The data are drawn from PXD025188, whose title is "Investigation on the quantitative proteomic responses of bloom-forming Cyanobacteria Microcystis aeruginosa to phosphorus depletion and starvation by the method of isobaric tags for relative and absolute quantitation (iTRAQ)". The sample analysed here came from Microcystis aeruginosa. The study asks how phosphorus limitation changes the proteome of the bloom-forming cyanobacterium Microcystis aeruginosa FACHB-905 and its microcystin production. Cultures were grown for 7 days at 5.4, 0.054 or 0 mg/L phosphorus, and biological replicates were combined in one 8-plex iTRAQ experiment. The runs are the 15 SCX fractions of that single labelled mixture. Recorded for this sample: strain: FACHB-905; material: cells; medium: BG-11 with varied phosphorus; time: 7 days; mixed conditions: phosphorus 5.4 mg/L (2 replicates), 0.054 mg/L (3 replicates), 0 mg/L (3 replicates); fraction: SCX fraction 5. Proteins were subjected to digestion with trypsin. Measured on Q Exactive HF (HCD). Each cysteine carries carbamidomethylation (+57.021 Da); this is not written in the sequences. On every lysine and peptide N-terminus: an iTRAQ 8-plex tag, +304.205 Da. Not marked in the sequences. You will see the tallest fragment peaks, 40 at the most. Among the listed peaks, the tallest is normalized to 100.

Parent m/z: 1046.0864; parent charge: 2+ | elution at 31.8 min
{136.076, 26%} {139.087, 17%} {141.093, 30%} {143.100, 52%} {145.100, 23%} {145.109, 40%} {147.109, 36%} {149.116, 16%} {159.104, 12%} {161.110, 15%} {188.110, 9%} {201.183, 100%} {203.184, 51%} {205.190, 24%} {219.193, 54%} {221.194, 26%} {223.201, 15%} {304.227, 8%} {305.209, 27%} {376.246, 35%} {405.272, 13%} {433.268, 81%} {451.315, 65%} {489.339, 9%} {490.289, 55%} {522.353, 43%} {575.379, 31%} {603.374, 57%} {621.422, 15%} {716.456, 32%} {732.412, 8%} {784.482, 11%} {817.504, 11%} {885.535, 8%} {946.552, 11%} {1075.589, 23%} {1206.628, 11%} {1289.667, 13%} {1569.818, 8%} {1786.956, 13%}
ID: QGIITEEMTYVAK [confident]
Modified residues: only the fixed ones; Calculated mass: 2090.1543 Da; Precursor mass error: +1.9 ppm; Backbone bonds with an ion: 12 of 12; From protein: Phosphomethylpyrimidine synthase (thiC, B0JSK4); Protein positions: 23-35; Taxon: Microcystis aeruginosa; Stretches of unproven order: none
Annotated peaks:
ion	m/z
y1	451.315
y2	522.353
y3	621.422
y4	784.482
y5	885.535
b1	433.268
b2	490.289
b3	603.374
b4	716.456
b5	817.504
b6	946.552
b7	1075.589
b8	1206.628
b11	1569.818
b9-H2O	1289.667
a1	405.272
a3	575.379
Imm-Y	136.076
whole tag	305.209